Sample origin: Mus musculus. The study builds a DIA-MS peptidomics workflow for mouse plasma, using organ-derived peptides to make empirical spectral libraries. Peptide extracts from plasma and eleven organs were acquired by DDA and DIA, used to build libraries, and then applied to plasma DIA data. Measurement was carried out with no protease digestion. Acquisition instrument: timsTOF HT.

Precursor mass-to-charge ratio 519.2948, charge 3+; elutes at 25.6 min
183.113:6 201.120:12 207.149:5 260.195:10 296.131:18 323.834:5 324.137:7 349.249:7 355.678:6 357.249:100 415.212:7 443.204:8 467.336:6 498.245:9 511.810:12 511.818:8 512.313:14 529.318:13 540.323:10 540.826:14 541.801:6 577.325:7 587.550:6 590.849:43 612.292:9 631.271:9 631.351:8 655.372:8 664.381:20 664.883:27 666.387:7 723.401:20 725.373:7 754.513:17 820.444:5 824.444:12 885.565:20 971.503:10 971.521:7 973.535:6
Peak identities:
| m/z | ion |
|---|---|
| 260.20 | y2 +LK |
| 357.25 | y3 +P |
| 349.25 | y6++ +KLV |
| 754.51 | y7 +G |
| 885.57 | y8 +M |
| 511.81 | y9++ +H |
| 540.32 | y10++ +G |
| 590.85 | y11++ +T |
| 664.38 | y12++ +F |
| 655.37 | y12-H2O++ |
| 201.12 | a2 |
| 443.20 | int(FTGH) |
| 512.31 | y9++ M+1 |
| 664.88 | y12++ M+1 |
Peptide: EVFTGHMGKLVPLK [99%]
Modified residues: none
Elemental formula: C72H118N18O18S
Calculated monoisotopic mass: 1554.8592 Da
Mass error: +2.2 ppm
Matched intensity: 58%
Observed mass: 1554.863 Da
Order not shown by the fragments: E1-V2, K9-V11, L13-K14